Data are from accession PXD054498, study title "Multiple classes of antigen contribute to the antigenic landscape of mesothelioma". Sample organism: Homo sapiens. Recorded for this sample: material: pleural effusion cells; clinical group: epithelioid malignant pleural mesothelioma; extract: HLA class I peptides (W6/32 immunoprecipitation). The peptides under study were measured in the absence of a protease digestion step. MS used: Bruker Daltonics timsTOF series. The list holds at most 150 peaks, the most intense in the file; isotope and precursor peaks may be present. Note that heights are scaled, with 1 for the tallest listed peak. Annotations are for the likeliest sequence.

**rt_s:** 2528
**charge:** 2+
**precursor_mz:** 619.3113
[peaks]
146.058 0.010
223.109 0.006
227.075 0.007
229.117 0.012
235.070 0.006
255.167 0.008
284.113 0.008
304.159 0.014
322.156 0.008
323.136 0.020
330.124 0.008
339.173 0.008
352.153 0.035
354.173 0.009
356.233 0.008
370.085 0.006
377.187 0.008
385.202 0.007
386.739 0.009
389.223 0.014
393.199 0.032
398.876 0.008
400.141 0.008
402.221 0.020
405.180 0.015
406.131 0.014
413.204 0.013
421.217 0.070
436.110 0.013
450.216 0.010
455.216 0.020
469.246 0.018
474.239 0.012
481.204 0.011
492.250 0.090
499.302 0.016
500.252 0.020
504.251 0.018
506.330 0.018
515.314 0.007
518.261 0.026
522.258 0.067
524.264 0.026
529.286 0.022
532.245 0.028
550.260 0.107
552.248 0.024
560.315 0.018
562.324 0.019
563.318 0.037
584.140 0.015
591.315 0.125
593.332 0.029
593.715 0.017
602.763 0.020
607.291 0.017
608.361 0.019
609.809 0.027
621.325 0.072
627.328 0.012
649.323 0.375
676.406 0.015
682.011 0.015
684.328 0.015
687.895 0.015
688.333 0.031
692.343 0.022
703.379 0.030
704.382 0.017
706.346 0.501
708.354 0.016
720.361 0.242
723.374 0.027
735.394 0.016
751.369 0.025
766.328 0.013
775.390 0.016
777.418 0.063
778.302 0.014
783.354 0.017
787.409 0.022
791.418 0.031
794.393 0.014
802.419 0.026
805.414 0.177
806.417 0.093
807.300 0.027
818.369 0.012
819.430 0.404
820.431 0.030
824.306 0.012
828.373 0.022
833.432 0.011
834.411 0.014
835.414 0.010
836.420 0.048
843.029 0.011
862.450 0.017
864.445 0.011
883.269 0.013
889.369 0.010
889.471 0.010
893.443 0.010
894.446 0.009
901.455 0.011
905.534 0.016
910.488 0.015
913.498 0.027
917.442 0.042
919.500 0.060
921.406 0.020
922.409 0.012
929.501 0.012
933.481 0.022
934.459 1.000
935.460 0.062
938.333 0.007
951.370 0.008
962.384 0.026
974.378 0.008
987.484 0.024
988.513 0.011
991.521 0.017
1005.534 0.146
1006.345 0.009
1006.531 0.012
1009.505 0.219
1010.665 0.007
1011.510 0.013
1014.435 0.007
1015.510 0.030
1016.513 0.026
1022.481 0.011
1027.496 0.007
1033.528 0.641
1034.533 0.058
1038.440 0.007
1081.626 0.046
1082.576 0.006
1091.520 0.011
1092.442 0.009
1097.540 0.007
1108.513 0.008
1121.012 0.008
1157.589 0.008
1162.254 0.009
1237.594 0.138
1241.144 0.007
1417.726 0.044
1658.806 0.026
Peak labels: 934.459 [b9] | 1033.528 [b10] | 819.430 [b8] | 649.323 [b6] | 720.361 [b7] | 1009.505 [y9] | 1005.534 [a10] | 591.315 [int. PSHVAV] | 550.260 [b5] | 492.250 [int. PSHVA] | 621.325 [a6] | 421.217 [int. PSHV] | 522.258 [a5] | 935.460 [b9 iso1] | 1034.533 [b10 iso1] | 1015.510 [b10-H2O] | 820.431 [b8 iso1] | 532.245 [b5-H2O] | 1016.513 [b10-H2O iso1] | 518.261 [y4] | 500.252 [y4-H2O] | 304.159 [y2] | 413.204 [b4] | 229.117 [b2] | 1006.531 [a10 iso1] | 385.202 [a4]
Likeliest peptide: DLPSHVAVDVW, 99%
Modifications: none
Theoretical neutral mass: 1236.6139 Da
Share of listed intensity explained: 57%
Protein: Telomerase-binding protein EST1A (SMG6, Q86US8)
Residues: 1048-1058
Protein's organism: Homo sapiens